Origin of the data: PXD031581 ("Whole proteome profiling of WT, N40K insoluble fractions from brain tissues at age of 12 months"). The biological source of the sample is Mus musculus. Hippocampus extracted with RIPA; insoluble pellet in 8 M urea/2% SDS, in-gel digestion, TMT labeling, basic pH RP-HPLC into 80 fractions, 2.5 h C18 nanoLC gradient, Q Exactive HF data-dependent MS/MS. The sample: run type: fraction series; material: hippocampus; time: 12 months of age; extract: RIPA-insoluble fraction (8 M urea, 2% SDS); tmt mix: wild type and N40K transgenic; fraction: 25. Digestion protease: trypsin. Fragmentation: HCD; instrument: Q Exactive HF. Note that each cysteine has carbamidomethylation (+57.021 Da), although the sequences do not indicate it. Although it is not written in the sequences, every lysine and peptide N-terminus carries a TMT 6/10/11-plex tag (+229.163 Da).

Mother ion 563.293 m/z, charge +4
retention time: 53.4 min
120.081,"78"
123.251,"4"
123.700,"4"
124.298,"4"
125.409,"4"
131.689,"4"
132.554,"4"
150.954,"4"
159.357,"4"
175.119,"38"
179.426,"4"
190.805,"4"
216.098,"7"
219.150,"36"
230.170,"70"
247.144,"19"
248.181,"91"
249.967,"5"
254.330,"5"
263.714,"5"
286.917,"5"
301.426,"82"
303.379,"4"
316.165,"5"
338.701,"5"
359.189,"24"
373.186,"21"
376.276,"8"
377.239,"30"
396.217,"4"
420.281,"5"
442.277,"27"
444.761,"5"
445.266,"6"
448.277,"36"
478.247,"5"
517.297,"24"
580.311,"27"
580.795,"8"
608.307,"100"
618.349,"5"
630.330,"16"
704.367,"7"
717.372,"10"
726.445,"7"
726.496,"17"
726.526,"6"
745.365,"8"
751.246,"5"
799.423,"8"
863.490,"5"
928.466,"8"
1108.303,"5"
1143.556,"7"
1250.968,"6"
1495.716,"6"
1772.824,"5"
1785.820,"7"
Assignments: imm(F) 120.081 | y1 175.119 | int(SQ) 216.098 | int(VF-CO) 219.150 | cleaved tag 230.170 | int(VF) 247.144 | b4(2+) 373.186 | b1 377.239 | a2 420.281 | y4 442.277 | b2 448.277 | a3 580.311 | y10(2+) 580.795 | b3 608.307 | y11(2+) 630.330 | a4 717.372 | b4 745.365 | y7-NH3 799.423 | y8-NH3 928.466 | y10-NH3 1143.556
Suggested sequence: FACHVFVSQESMRPVAR
Confidence: very strong
Mods: only the fixed ones
Calculated mass: 2249.1401 Da
Cleavages seen: 8 of 16